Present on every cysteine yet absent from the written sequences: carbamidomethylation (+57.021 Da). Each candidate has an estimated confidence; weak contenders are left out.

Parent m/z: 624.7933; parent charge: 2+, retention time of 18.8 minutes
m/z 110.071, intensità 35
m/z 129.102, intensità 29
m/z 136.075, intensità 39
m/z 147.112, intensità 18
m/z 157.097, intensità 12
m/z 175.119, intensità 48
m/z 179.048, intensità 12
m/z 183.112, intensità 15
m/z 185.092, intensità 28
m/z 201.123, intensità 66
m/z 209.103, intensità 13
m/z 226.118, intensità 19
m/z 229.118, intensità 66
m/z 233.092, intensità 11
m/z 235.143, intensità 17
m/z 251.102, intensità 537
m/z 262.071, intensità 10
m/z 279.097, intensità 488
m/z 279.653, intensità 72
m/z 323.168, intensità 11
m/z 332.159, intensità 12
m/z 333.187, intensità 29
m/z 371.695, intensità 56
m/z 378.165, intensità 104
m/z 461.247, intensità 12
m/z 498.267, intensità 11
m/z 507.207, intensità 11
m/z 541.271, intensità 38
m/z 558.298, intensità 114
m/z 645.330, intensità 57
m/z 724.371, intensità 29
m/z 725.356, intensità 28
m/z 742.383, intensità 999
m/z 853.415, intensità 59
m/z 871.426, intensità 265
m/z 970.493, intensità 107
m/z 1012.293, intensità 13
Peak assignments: 175.12 y1 | 333.19 y3 | 461.25 y4 | 558.30 y5 | 279.65 y5²⁺ | 645.33 y6 | 323.17 y6²⁺ | 742.38 y7 | 371.70 y7²⁺ | 871.43 y8 | 970.49 y9 | 279.10 b2 | 378.17 b3 | 507.21 b4 | 541.27 y5-NH3 | 724.37 y7-H2O | 725.36 y7-NH3 | 853.42 y8-H2O | 251.10 a2 | 157.10 internal PS-CO | 185.09 internal PS | 201.12 internal VE-CO | 226.12 internal PQ | 229.12 internal VE | 136.08 imm Y
Peptide: DYVEPSPQGTR, 99%
Modifications: none | Error: -4.9 ppm | Species: Homo sapiens | Observed mass: 1247.572 Da | Order taken from the database: D1-Y2, G9-T10

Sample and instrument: The sample derives from Homo sapiens. Experimental condition: clinical group: histologically normal; time: adult; material: liver; extract: basic reversed-phase peptide fractionation; method: basic reversed-phase fractionation, LTQ Orbitrap Velos; fraction: 15. The method of fragmentation was HCD.